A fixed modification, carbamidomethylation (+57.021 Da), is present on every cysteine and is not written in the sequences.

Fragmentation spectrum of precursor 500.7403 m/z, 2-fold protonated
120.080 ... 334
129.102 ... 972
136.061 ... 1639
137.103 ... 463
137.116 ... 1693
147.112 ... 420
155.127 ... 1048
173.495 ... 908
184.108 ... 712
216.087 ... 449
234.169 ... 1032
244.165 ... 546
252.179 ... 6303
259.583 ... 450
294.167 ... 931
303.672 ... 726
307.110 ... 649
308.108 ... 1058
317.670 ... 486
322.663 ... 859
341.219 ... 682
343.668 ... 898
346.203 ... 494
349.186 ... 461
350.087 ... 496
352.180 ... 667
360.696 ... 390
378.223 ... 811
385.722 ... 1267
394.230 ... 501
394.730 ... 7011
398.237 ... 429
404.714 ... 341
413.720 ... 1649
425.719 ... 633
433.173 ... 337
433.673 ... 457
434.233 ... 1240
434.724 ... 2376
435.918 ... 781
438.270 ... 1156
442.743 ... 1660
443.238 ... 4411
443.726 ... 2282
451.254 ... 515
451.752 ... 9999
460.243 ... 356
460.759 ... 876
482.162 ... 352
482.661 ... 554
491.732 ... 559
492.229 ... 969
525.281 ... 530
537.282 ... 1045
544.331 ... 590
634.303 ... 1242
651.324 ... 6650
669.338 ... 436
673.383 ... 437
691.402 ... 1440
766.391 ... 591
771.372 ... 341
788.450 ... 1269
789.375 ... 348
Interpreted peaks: y1 155.127, y2 252.179, y6 789.375, b4 525.281, y1-H2O 137.116, y2-H2O 234.169, y4-H3PO4 378.223, y5-H3PO4 544.331, y6-H3PO4 691.402, y6-H2O 771.372, y6-H3PO4 2+ 346.203, y7-H3PO4 788.450, y7-H3PO4 2+ 394.730, b6-H3PO4 651.324, a2 184.108, p-H3PO4 2+ 451.752, p-H2O 2+ 491.732, p-NH3 2+ 492.229, immonium F 120.080
Ranked matches: {"NPFR[+10.0083]GS[+79.9663]PK[+8.0142]": "near certain, 99%"}
Elemental formula: C28[13C]12H64N7[15N]6O14P; Explained intensity: 51%; Bond coverage: 4 of 7; Measured neutral mass: 999.466 Da; Residues the ladder does not order: N1-P2, F3-R4, G5-S6

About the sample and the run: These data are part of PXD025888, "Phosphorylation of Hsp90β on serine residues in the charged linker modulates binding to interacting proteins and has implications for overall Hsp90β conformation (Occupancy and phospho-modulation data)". Species: Homo sapiens. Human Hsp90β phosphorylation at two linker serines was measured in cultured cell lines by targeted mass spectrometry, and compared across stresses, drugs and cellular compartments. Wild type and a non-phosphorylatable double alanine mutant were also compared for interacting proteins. MS used: Orbitrap Fusion.